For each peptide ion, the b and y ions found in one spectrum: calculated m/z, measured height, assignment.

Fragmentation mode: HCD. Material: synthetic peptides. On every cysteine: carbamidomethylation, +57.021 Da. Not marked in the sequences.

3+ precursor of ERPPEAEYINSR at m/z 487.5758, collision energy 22
175.119 : 2 = y1
188.601 : 1 = y3^2+
245.143 : 12 = y4^2+
262.151 : 8 = y2
286.151 : 10 = b2
305.153 : 6 = b5^2+
326.674 : 41 = y5^2+
340.672 : 11 = b6^2+
376.194 : 84 = y3
383.204 : 2 = b3
391.196 : 14 = y6^2+
405.193 : 33 = b7^2+
426.714 : 6 = y7^2+
480.257 : 2 = b4
486.725 : 30 = b8^2+
489.278 : 90 = y4
539.762 : 1 = y9^2+
543.267 : 12 = b9^2+
588.288 : 13 = y10^2+
609.299 : 34 = b5
652.341 : 100 = y5
666.339 : 2 = y11^2+
680.336 : 38 = b6
781.384 : 20 = y6
809.379 : 52 = b7
852.421 : 11 = y7
972.442 : 18 = b8
981.464 : 1 = y8
1085.526 : 1 = b9

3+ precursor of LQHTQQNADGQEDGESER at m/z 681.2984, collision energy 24
175.119 : 7 = y1
242.150 : 7 = b2
304.162 : 3 = y2
368.690 : 7 = b6^2+
379.209 : 11 = b3
391.194 : 29 = y3
411.167 : 9 = y7^2+
425.712 : 25 = b7^2+
461.230 : 43 = b8^2+
475.197 : 16 = y8^2+
480.257 : 7 = b4
503.707 : 13 = y9^2+
518.744 : 62 = b9^2+
520.236 : 11 = y4
547.255 : 25 = b10^2+
561.221 : 9 = y10^2+
577.258 : 56 = y5
596.739 : 5 = y11^2+
608.315 : 16 = b5
611.284 : 46 = b11^2+
653.761 : 9 = y12^2+
675.805 : 36 = b12^2+
692.285 : 100 = y6
733.319 : 20 = b13^2+
736.374 : 26 = b6
821.327 : 97 = y7
826.351 : 5 = b15^2+
850.417 : 15 = b7
921.454 : 28 = b8
949.386 : 16 = y8
1006.407 : 41 = y9
1036.481 : 24 = b9
1093.502 : 15 = b10
1121.434 : 53 = y10
1192.471 : 8 = y11
1221.561 : 10 = b11

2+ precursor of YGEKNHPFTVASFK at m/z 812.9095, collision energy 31
147.113 : 25 = y1
221.092 : 10 = b2
294.181 : 29 = y2
350.135 : 12 = b3
381.213 : 32 = y3
452.250 : 29 = y4
478.230 : 7 = b4
487.230 : 1 = b8^2+
517.277 : 2 = y9^2+
537.754 : 4 = b9^2+
551.319 : 9 = y5
587.288 : 7 = b10^2+
592.273 : 23 = b5
622.807 : 10 = b11^2+
638.346 : 22 = y11^2+
652.366 : 12 = y6
666.323 : 11 = b12^2+
702.867 : 8 = y12^2+
729.331 : 62 = b6
731.378 : 20 = y13^2+
739.857 : 9 = b13^2+
799.435 : 10 = y7
826.384 : 2 = b7
896.488 : 100 = y8
973.453 : 6 = b8
1033.547 : 27 = y9
1074.500 : 4 = b9
1147.589 : 25 = y10
1173.569 : 12 = b10
1244.606 : 15 = b11
1275.684 : 2 = y11
1331.638 : 10 = b12
1404.727 : 1 = y12
1461.749 : 4 = y13
1478.706 : 7 = b13